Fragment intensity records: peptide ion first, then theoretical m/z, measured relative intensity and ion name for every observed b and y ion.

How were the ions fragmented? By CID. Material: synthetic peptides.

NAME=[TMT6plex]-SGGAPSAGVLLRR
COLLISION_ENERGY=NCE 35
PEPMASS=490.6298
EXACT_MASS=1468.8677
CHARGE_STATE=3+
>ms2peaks
1139.6622:2 (b11)
1026.5781:2 (b10)
913.4941:7 (b9)
871.5472:1 (y8)
814.4257:23 (b8)
784.5152:1 (y7)
757.4042:6 (b7)
713.4781:6 (y6)
686.3671:11 (b6)
656.4566:46 (y5)
648.3853:100 (b12++)
599.3350:1 (b5)
577.3436:10 (y12++)
557.3882:15 (y4)
548.8329:3 (y11++)
520.3222:1 (y10++)
502.2823:51 (b4)
444.3041:9 (y3)
436.2773:1 (y8++)
431.2452:9 (b3)
392.7612:8 (y7++)
357.2427:8 (y6++)
331.2201:3 (y2)
328.7319:4 (y5++)
317.2022:3 (b1)
279.1977:5 (y4++)
222.6557:1 (y3++)
175.1190:16 (y1)
$$$$

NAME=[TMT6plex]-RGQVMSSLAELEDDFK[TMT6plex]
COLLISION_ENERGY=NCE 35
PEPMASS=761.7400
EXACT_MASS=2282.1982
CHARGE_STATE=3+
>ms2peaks
1401.7721:2 (b11)
1288.6881:5 (b10)
1195.6044:5 (y8)
1159.6455:5 (b9)
1124.5673:9 (y7)
1088.6084:5 (b8)
995.5247:17 (y6)
975.5243:5 (b7)
954.4722:16 (b15++)
949.4744:2 (y15++)
920.9636:3 (y14++)
888.4923:5 (b6)
882.4406:48 (y5)
880.9379:47 (b14++)
856.9343:5 (y13++)
823.4245:45 (b13++)
807.4001:5 (y12++)
801.4603:6 (b5)
753.3980:28 (y4)
741.8799:17 (y11++)
701.3897:48 (b11++)
698.3639:12 (y10++)
670.4198:14 (b4)
654.8479:5 (y9++)
644.8477:100 (b10++)
638.3711:25 (y3)
598.3058:3 (y8++)
580.3264:28 (b9++)
571.3514:9 (b3)
562.7873:6 (y7++)
544.8078:19 (b8++)
523.3442:30 (y2)
488.2658:11 (b7++)
444.7498:3 (b6++)
401.2338:3 (b5++)
386.2713:3 (b1)
377.2027:8 (y4++)
376.2757:31 (y1)
$$$$

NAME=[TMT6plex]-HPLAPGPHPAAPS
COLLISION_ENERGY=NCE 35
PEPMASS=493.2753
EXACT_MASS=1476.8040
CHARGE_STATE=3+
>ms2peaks
901.4526:6 (y10)
830.4155:24 (y9)
733.3628:2 (y8)
676.3413:2 (y7)
648.4031:26 (b4)
638.3616:100 (b11++)
602.8431:11 (b10++)
577.3660:10 (b3)
556.2984:10 (y12++)
518.7981:6 (b8++)
464.2819:3 (b2)
451.2299:7 (y10++)
442.2296:8 (y5)
415.7114:25 (y9++)
401.7423:2 (b6++)
367.2291:14 (b1)
324.7052:43 (b4++)
289.1866:16 (b3++)
274.1397:3 (y3)
232.6446:1 (b2++)
203.1026:12 (y2)
$$$$

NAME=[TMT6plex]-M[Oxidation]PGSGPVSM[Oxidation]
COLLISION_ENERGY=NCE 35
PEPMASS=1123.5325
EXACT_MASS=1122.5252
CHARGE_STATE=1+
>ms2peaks
958.4865:27 (b8)
871.4545:19 (b7)
747.3342:100 (y8)
675.3333:8 (b5)
618.3119:7 (b4)
593.2599:1 (y6)
531.2798:2 (b3)
506.2279:1 (y5)
449.2065:2 (y4)
377.2056:7 (b1)
$$$$

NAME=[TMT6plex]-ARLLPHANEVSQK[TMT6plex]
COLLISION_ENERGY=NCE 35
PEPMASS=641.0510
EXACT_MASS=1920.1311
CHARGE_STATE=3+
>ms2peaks
1238.6691:1 (y9)
1004.5574:5 (y7)
988.6254:2 (b7)
933.5203:11 (y6)
917.5883:5 (b6)
819.4774:8 (y5)
810.9728:4 (y12++)
780.5293:3 (b5)
773.4386:14 (b12++)
732.9222:2 (y11++)
709.4093:7 (b11++)
690.4348:17 (y4)
683.4766:10 (b4)
676.3802:3 (y10++)
665.8933:32 (b10++)
619.8382:100 (y9++)
616.3591:63 (b9++)
591.3663:40 (y3)
571.3118:6 (y8++)
570.3925:5 (b3)
551.8378:25 (b8++)
504.3343:8 (y2)
494.8163:15 (b7++)
467.2638:2 (y6++)
459.2978:26 (b6++)
457.3084:2 (b2)
376.2757:21 (y1)
342.2419:2 (b4++)
301.2073:2 (b1)
$$$$

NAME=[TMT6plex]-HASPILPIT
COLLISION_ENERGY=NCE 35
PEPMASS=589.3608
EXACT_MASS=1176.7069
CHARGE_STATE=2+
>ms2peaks
848.5192:100 (b6)
735.4351:10 (b5)
653.4232:4 (y6)
529.8316:30 (b8++)
525.2983:5 (b3)
473.2896:35 (b7++)
443.2864:6 (y4)
424.7632:11 (b6++)
368.2212:3 (b5++)
330.2024:46 (y3)
$$$$

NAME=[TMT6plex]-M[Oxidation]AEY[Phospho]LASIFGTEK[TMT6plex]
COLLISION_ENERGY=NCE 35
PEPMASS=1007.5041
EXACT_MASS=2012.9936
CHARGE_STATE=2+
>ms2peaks
1638.7324:25 (b12)
1637.8025:28 (y12)
1566.7654:5 (y11)
1509.6898:8 (b11)
1437.7228:13 (y10)
1408.6421:7 (b10)
1351.6206:27 (b9)
1204.5522:11 (b8)
1194.6931:17 (y9)
1091.4681:11 (b7)
1081.6091:26 (y8)
1010.5720:17 (y7)
933.3990:33 (b5)
923.5400:36 (y6)
820.3150:17 (b4)
810.4559:100 (y5)
783.8864:8 (y11++)
719.3651:3 (y10++)
663.3875:41 (y4)
606.3660:11 (y3)
577.2853:12 (b3)
541.3082:2 (y8++)
505.3183:25 (y2)
448.2427:8 (b2)
377.2056:25 (b1)
376.2757:48 (y1)
$$$$

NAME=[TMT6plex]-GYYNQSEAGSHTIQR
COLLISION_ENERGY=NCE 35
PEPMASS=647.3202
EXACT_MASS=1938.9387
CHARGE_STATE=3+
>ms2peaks
1286.5851:12 (b10)
1199.5530:6 (b9)
1142.5316:16 (b8)
1085.5334:22 (y10)
1071.4945:25 (b7)
998.5014:28 (y9)
942.4518:22 (b6)
883.4208:53 (b14++)
869.4588:75 (y8)
855.4199:59 (b5)
827.3844:22 (y14++)
819.3915:19 (b13++)
798.4217:100 (y7)
762.8495:38 (b12++)
745.8528:12 (y13++)
741.4002:47 (y6)
727.3613:66 (b4)
712.3256:31 (b11++)
664.3211:6 (y12++)
654.3682:25 (y5)
613.3184:97 (b3)
607.2996:53 (y11++)
543.2703:34 (y10++)
517.3093:78 (y4)
499.7543:22 (y9++)
450.2550:66 (b2)
435.2330:50 (y8++)
416.2616:25 (y3)
399.7145:16 (y7++)
371.2037:9 (y6++)
327.6877:6 (y5++)
303.1775:16 (y2)
287.1917:6 (b1)
259.1583:3 (y4++)
$$$$

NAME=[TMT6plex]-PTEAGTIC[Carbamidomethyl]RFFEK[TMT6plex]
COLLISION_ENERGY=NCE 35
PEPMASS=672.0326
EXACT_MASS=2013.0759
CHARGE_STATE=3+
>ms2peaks
1509.7721:2 (b11)
1215.6354:4 (b9)
1115.5869:8 (y6)
1059.5342:8 (b8)
955.5563:4 (y5)
899.5035:36 (b7)
844.4374:49 (y12++)
819.9110:74 (b12++)
799.4551:55 (y4)
793.9136:11 (y11++)
786.4195:28 (b6)
755.3897:51 (b11++)
729.3923:100 (y10++)
693.8737:26 (y9++)
685.3718:21 (b5)
681.8555:6 (b10++)
665.3630:13 (y8++)
652.3867:91 (y3)
628.3503:42 (b4)
614.8391:15 (y7++)
608.3213:55 (b9++)
558.2971:26 (y6++)
557.3132:62 (b3)
505.3183:36 (y2)
478.2818:9 (y5++)
428.2707:9 (b2)
400.2312:9 (y4++)
376.2757:70 (y1)
327.2230:2 (b1)
$$$$

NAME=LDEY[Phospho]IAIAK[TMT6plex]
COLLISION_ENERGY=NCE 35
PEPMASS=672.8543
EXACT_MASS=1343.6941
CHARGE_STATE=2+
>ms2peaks
1116.5903:6 (y7)
987.5477:9 (y6)
969.4329:42 (b8)
898.3958:58 (b7)
785.3117:36 (b6)
744.5181:10 (y5)
714.2746:17 (b5)
631.4340:35 (y4)
616.3123:4 (y8++)
601.1906:20 (b4)
560.3969:38 (y3)
558.7988:8 (y7++)
447.3128:100 (y2)
376.2757:75 (y1)
372.7627:2 (y5++)
358.1609:12 (b3)
316.2206:1 (y4++)
229.1183:2 (b2)
$$$$

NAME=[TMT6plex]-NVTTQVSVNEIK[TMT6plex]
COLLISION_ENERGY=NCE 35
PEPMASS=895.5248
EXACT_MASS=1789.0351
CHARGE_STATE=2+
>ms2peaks
1446.8365:21 (y11)
1414.7739:29 (b11)
1347.7681:45 (y10)
1301.6898:26 (b10)
1246.7205:27 (y9)
1172.6472:12 (b9)
1145.6727:9 (y8)
1058.6044:10 (b8)
1017.6142:34 (y7)
959.5359:12 (b7)
918.5458:42 (y6)
872.5039:83 (b6)
831.5137:100 (y5)
773.4355:31 (b5)
732.4453:31 (y4)
674.3877:9 (y10++)
645.3769:21 (b4)
623.8638:4 (y9++)
618.4024:8 (y3)
573.3400:5 (y8++)
544.3292:10 (b3)
489.3598:31 (y2)
459.7765:4 (y6++)
443.2816:22 (b2)
376.2757:56 (y1)
344.2131:26 (b1)
$$$$

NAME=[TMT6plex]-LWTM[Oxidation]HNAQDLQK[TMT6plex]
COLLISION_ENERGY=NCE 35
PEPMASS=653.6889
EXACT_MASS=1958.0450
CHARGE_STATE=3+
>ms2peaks
1099.5557:2 (b7)
1045.5840:10 (y7)
1028.5186:4 (b6)
931.5410:34 (y6)
914.4756:18 (b5)
860.5039:42 (y5)
808.9062:6 (y11++)
792.3955:40 (b11++)
777.4167:28 (b4)
732.4453:68 (y4)
728.3662:42 (b10++)
715.8666:6 (y10++)
671.8242:100 (b9++)
665.3428:2 (y9++)
630.3813:16 (b3)
617.4184:76 (y3)
614.3107:64 (b8++)
591.8251:14 (y8++)
550.2814:72 (b7++)
529.3336:6 (b2)
523.2956:6 (y7++)
514.7629:72 (b6++)
504.3343:66 (y2)
466.2741:2 (y6++)
457.7414:16 (b5++)
430.7556:2 (y5++)
376.2757:54 (y1)
343.2543:6 (b1)
$$$$

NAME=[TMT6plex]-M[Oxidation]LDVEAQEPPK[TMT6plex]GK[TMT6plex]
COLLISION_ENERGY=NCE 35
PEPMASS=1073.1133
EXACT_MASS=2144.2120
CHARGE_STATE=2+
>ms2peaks
1540.9099:17 (y10)
1441.8416:11 (y9)
1312.7990:17 (y8)
1161.5659:44 (b8)
1113.7032:6 (y6)
1032.5233:17 (b7)
984.6606:100 (y5)
833.4276:11 (b5)
770.9586:11 (y10++)
605.3166:11 (b3)
$$$$